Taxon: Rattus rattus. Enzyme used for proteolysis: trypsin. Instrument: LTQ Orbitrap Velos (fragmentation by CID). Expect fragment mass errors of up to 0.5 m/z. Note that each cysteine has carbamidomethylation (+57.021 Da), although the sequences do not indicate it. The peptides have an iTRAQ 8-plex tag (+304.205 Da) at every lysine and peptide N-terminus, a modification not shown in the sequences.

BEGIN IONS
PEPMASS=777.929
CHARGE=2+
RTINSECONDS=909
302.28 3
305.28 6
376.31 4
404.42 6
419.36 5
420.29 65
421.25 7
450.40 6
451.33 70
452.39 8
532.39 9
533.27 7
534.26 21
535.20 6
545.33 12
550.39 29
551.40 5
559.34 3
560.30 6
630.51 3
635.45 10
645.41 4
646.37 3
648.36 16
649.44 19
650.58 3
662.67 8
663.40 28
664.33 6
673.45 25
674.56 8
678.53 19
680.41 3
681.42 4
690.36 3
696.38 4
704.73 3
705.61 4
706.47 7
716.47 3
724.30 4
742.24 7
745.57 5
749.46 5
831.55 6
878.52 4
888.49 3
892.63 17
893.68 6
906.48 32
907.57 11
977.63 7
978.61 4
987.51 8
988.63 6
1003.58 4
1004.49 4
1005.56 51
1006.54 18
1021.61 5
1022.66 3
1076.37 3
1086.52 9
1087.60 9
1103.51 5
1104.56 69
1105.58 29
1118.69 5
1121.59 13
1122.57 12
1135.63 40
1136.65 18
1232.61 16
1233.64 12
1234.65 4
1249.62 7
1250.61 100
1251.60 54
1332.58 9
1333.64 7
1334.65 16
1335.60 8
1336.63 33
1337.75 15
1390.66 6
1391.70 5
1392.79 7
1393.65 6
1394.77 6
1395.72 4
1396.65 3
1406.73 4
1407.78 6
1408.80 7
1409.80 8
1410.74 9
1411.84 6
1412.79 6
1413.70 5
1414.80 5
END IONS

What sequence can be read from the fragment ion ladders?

For precursor m/z 777.929 and charge 2+: neutral mass 1553.843 Da.

y ladder, starting at 19.018 for water plus a proton, read from the C-terminus:
y1 451.33: +432.31 = K(+304.21)
y2 550.39: +99.06 = V
y3 649.44: +99.05 = V
y5 892.63: +243.19 = maybe D + Q, or E + N, or G + W, or R + S; order not shown
y6 1021.61: +128.98 = E
y7 1135.63: +114.02 = N
The gap from the last y ion to the whole peptide (MH+) is 419.22, which corresponds to D with the terminal +304.21

The b ions, taken from the N-terminus, build up from a proton (1.007):
b1 420.29: +419.28 = D with the terminal +304.21
b2 534.26: +113.97 = N
b3 663.40: +129.14 = E
b5 906.48: +243.08 = maybe D + Q, or E + N, or G + W, or R + S; order not shown
b6 1005.56: +99.08 = V
b7 1104.56: +99.00 = V
From the last b ion to the whole peptide (MH+, less water): 432.28 = K(+304.21)

The steps fix DNE[243.08]VVK, where a mass stands for residues that they leave open.

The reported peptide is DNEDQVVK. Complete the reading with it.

Gap 243.08 -> DQ (243.086)
Its calculated mass is 1553.851 Da, and the precursor gives 1553.843.

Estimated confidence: 0.98
Annotation: 451.33 (y1); 550.39 (y2); 649.44 (y3); 892.63 (y5); 1021.61 (y6); 1135.63 (y7); 420.29 (b1); 534.26 (b2); 663.40 (b3); 906.48 (b5); 1005.56 (b6); 1104.56 (b7); 532.39 (y2-H2O); 1003.58 (y6-H2O); 1118.69 (y7-NH3); 645.41 (b3-H2O); 888.49 (b5-H2O); 987.51 (b6-H2O); 1086.52 (b7-H2O); 635.45 (a3); 421.25 (b1 13C); 452.39 (y1 13C); 535.20 (b2 13C); 551.40 (y2 13C); 650.58 (y3 13C); 664.33 (b3 13C); 893.68 (y5 13C); 907.57 (b5 13C); 1006.54 (b6 13C); 1022.66 (y6 13C); 1105.58 (b7 13C); 1136.65 (y7 13C)